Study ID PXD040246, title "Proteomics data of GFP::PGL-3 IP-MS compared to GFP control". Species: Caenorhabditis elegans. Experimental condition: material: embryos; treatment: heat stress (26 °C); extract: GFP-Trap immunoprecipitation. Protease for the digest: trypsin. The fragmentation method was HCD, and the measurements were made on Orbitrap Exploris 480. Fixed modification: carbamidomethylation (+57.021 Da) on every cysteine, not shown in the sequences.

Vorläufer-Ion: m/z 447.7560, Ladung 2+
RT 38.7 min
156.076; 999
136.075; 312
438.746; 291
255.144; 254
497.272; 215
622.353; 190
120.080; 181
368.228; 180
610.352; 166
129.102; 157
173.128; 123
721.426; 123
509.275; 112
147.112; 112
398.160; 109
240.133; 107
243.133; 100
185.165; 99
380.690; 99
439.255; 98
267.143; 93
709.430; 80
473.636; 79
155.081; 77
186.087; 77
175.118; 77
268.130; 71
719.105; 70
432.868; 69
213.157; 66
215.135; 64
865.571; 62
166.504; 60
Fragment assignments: 156.08 [y1 +H], 255.14 [y2 +V], 368.23 [y3 +L], 497.27 [y4 +E], 610.35 [y5 +L], 709.43 [y6 +V], 186.09 [b2 +QG], 240.13 [y4-18^2+], 267.14 [b3-18], 268.13 [b3-17], 509.28 [b5-18], 622.35 [b6-18], 721.43 [b7-18], 438.75 [precursor-18^2+], 185.17 [int VL-28], 213.16 [int VL], 243.13 [int LE]
Peptide: QGVLELVH
Match probability: 99%
Alternative assignments: none close
Modifications: none; Formula: C40H67N11O12; Error: +0.4 ppm; Cleavages seen: 6 of 7; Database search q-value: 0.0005; Protein: Probable DNA replication complex GINS protein PSF1 (psf-1, Q22019); Protein's organism: Caenorhabditis elegans; Order taken from the database: Q1-G2